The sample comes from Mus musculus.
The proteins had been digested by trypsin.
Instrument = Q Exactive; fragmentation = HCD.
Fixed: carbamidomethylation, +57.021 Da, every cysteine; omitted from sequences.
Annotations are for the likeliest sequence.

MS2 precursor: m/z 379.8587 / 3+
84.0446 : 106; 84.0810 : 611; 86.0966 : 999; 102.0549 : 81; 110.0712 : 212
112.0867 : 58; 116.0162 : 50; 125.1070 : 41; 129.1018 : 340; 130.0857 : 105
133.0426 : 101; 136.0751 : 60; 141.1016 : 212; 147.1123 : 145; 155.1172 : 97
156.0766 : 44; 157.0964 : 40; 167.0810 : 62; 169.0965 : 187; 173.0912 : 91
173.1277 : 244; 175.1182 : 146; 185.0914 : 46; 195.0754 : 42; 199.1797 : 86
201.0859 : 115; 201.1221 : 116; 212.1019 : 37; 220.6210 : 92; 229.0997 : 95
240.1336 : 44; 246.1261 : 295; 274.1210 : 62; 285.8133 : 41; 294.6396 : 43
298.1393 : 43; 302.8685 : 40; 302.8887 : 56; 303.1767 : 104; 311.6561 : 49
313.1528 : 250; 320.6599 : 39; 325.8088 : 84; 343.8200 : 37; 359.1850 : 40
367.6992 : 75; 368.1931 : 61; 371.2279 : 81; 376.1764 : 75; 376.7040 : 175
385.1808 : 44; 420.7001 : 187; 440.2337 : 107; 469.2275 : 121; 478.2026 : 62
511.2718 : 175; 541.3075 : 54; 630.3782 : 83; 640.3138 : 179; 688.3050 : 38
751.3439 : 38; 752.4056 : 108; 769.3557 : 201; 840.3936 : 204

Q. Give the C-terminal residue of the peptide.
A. It is arginine (R).

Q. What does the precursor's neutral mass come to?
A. 1136.554 Da, which is the difference m/z − 1.00728 multiplied by 3.

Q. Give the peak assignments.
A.
mz,ion
175.12,y1
303.18,y2
440.23,y3
220.62,y3^2
511.27,y4
640.31,y5
320.66,y5^2
769.36,y6
385.18,y6^2
840.39,y7
420.70,y7^2
469.23,y8^2
313.15,y8^3
201.12,b2
311.66,y5-H2O^2
751.34,y6-H2O
376.18,y6-H2O^2
173.13,a2
141.10,internal-PA-CO
157.10,internal-SP-CO
167.08,internal-SP-H2O
169.10,internal-PA
173.09,internal-AE-CO
185.09,internal-SP
201.09,internal-AE
298.14,internal-PAE
84.04,immonium E-H2O
86.10,immonium L/I
102.05,immonium E
110.07,immonium H
112.09,immonium R-NH3

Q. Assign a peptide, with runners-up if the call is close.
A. LSPAEEAHQR
Confidence: secure
Not ruled out: none